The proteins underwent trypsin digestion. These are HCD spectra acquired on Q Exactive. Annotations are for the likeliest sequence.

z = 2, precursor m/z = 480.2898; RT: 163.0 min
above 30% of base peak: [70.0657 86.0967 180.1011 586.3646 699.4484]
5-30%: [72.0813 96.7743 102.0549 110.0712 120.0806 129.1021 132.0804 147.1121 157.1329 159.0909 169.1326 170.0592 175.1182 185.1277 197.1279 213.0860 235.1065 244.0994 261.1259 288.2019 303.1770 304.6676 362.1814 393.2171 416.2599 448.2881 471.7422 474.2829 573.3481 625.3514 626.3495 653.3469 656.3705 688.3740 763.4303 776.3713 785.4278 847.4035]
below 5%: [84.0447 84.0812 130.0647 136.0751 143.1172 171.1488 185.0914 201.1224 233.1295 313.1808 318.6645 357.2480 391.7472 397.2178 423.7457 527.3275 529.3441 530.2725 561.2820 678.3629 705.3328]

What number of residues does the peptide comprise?
It has 9 residues.

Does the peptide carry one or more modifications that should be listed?
Yes. Mods: oxidation on M2.

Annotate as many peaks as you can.
y1+ = 175.12; y3+ = 303.18; y4+ = 416.26; y5+ = 529.34; y6+ = 586.36; y7+ = 699.45; y8++ = 423.75; b2+ = 261.13; y8-CH4SO++ = 391.75; b2-CH4SO+ = 197.13; a2+ = 233.13; parent-CH4SO++ = 448.29; immonium L/I = 86.10

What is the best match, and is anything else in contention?
LM(ox)LGLLAGR
Confidence in the match: 0.99
Could also be: none close
Apparently also in the isolation window: WNRPVPDVWLR/3 at m/z 479.93, with y2+ = 288.20; y3+ = 474.28; y4+ = 573.35; b5+ = 653.35; y5+ = 688.37; y6+ = 785.43